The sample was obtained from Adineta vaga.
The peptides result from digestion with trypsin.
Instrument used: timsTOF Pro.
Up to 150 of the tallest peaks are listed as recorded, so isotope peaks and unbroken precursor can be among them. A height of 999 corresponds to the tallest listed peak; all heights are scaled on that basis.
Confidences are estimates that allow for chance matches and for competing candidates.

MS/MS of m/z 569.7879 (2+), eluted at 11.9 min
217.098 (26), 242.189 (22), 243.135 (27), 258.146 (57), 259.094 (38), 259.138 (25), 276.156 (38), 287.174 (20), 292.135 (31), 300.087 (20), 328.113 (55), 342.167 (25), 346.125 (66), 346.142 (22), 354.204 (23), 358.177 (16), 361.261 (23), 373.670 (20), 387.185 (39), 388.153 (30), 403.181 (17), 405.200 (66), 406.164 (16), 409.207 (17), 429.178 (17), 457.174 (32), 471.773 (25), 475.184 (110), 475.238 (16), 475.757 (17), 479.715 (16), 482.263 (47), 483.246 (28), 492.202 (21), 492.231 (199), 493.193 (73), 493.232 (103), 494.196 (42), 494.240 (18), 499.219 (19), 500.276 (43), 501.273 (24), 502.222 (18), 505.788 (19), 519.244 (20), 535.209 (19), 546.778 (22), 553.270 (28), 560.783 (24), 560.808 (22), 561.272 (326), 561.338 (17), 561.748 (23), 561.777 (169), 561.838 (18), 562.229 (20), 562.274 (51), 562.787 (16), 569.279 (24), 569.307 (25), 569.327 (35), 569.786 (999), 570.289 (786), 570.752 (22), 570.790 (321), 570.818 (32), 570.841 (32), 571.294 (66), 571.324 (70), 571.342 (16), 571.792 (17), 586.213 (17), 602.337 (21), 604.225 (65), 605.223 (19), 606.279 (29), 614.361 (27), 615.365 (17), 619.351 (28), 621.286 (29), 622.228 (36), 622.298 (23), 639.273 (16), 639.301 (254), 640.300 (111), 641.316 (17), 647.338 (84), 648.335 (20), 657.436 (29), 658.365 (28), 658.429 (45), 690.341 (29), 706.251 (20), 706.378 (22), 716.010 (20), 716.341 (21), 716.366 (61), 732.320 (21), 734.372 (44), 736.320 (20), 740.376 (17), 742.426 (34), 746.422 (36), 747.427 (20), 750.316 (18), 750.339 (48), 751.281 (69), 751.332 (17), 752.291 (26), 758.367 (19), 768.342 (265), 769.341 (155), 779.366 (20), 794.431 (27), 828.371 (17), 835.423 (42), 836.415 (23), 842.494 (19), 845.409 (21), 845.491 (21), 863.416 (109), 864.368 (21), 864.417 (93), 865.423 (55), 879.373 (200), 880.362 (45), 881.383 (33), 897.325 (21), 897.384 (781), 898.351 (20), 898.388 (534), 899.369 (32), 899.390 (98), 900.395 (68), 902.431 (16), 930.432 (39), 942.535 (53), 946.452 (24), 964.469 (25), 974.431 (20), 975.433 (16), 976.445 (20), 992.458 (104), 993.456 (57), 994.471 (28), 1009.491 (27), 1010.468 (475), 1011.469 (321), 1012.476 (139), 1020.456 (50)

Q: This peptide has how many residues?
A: Its length is 9 residues.

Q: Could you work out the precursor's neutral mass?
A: Computed: 1137.561 Da. Method: (m/z − 1.00728) × 2.

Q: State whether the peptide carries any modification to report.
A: Nope.

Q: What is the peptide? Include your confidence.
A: KIEEFSEEK
Confidence: 0.99

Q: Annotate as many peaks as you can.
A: 242.189 b2, 243.135 internal-IE, 258.146 y2-H2O, 259.094 internal-EE, 276.156 y2, 328.113 internal-SEE-H2O, 346.125 internal-SEE, 354.204 b3-NH3, 387.185 y3-H2O, 388.153 internal-EEF-H2O, 405.200 y3, 406.164 internal-EEF, 482.263 b4-H2O, 483.246 b4-NH3, 492.231 y4, 493.193 internal-EEFS, 493.232 y4 M+1, 494.196 internal-EEFS M+1, 500.276 b4, 519.244 internal-IEEF, 560.783 parent-H2O^2, 561.272 parent-NH3^2, 561.777 parent-NH3^2 M+1, 562.274 parent-NH3^2 M+2, 569.786 parent^2, 570.289 parent^2 M+1, 570.790 parent^2 M+2, 571.294 parent^2 M+3, 621.286 y5-H2O, 639.301 y5, 640.300 y5 M+1, 647.338 b5, 706.378 a6, 716.366 b6-H2O, 734.372 b6, 750.339 y6-H2O, 768.342 y6, 769.341 y6 M+1, 835.423 a7, 845.409 b7-H2O, 863.416 b7, 864.417 b7 M+1, 865.423 b7 M+2, 879.373 y7-H2O, 880.362 y7-NH3, 897.384 y7, 898.388 y7 M+1, 899.390 y7 M+2, 900.395 y7 M+3, 964.469 a8, 992.458 b8, 993.456 b8 M+1, 1010.468 y8, 1011.469 y8 M+1, 1012.476 y8 M+2